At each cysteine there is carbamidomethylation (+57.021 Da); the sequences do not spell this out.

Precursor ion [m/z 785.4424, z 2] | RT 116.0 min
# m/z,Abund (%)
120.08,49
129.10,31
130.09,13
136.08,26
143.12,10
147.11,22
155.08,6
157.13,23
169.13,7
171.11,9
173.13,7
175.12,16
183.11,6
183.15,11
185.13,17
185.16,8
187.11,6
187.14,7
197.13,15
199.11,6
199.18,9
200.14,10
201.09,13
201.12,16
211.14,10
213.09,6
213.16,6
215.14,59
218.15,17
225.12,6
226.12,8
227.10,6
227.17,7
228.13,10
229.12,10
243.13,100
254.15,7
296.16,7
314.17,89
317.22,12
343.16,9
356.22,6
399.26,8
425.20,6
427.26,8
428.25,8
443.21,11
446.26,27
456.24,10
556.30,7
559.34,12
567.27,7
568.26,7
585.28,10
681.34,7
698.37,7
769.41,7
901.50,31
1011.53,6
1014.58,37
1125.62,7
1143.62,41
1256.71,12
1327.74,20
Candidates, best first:
#1 IEALELDNLIEVAK, 0.99
Mods: none
Chemical formula: C70H120N16O24
Monoisotopic mass: 1568.8661 Da
Cleavages seen: 10 of 13
Observed mass: 1568.870 Da
Order not shown by the fragments: I1-E2, D7-L9
Fragment matches: {"129.10": "y_1-H2O", "130.09": "y_1-NH3", "143.12": "VA-CO internal", "147.11": "y_1", "157.13": "AL-CO internal", "171.11": "VA internal", "185.13": "AL internal", "199.18": "LI-CO internal", "200.14": "y_2-H2O", "201.09": "EA internal", "201.12": "y_2-NH3", "215.14": "a_2", "218.15": "y_2", "225.12": "b_2-H2O", "227.17": "LI internal", "228.13": "NL internal", "229.12": "LD internal", "243.13": "b_2", "296.16": "b_3-H2O", "314.17": "b_3", "317.22": "y_3", "343.16": "LDN internal", "356.22": "LEL internal", "399.26": "a_4", "427.26": "b_4", "428.25": "y_4-H2O", "443.21": "EALE internal", "446.26": "y_4", "456.24": "LDNL internal", "556.30": "b_5", "559.34": "y_5", "901.50": "y_8", "1011.53": "b_9", "1014.58": "y_9", "1125.62": "y_10-H2O", "1143.62": "y_10", "1256.71": "y_11", "1327.74": "y_12"}

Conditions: The enzyme used for digestion was trypsin. Acquisition: HCD on Q Exactive Plus.